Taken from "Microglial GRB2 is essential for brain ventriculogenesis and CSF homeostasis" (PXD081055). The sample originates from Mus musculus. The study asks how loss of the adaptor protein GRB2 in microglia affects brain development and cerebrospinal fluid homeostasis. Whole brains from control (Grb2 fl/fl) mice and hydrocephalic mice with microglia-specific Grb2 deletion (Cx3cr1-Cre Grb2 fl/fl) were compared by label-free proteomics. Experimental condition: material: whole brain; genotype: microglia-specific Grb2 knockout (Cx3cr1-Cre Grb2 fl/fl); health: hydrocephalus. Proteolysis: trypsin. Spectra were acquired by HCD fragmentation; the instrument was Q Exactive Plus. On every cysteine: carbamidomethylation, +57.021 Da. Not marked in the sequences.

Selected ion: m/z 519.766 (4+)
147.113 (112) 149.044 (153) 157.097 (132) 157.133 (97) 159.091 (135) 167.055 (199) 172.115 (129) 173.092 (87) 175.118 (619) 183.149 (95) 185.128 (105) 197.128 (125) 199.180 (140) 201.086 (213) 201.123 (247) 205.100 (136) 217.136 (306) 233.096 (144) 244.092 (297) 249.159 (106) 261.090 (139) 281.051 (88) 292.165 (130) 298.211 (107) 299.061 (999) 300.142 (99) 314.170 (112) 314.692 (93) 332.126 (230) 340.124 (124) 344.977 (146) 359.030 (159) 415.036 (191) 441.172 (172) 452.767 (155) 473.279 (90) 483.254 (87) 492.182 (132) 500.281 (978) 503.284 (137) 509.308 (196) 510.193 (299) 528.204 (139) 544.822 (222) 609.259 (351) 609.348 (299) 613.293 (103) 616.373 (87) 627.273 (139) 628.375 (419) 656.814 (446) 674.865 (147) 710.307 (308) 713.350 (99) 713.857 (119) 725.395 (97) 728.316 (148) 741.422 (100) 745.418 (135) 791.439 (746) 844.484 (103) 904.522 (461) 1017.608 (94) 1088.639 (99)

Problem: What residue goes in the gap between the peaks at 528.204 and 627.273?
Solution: The match is valine (V): gap 99.069, residue mass 99.068.

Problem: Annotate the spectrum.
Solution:
500.28  y4
791.44  y6
175.12  y1
904.52  y7
628.38  y5
609.26  b6-18
710.31  b7-18
609.35  y10^2
510.19  b5-18
201.12  internal VT
332.13  internal MEA
544.82  y9^2
201.09  internal EA
509.31  y8^2
441.17  b4
452.77  y7^2
728.32  b7
674.87  y11^2
233.10  internal TM
261.09  internal ME
627.27  b6
528.20  b5
205.10  internal TM-28
292.17  internal YK
340.12  b3
314.17  internal EAL
298.21  internal ALL
185.13  internal AL
1088.64  y9
725.40  y12^2
157.13  internal AL-28
1017.61  y8
314.69  y5^2
483.25  y4-17
173.09  internal EA-28

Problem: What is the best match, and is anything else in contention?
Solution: DSHTSVTMEALLYKPIDR
Confidence: 0.99

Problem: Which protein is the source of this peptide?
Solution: Active breakpoint cluster region-related protein (Abr, Q5SSL4), residues 225 to 242.

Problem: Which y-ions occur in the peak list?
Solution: y1, y4, y5, y6, y7, y8, y9, y10, y11 and y12.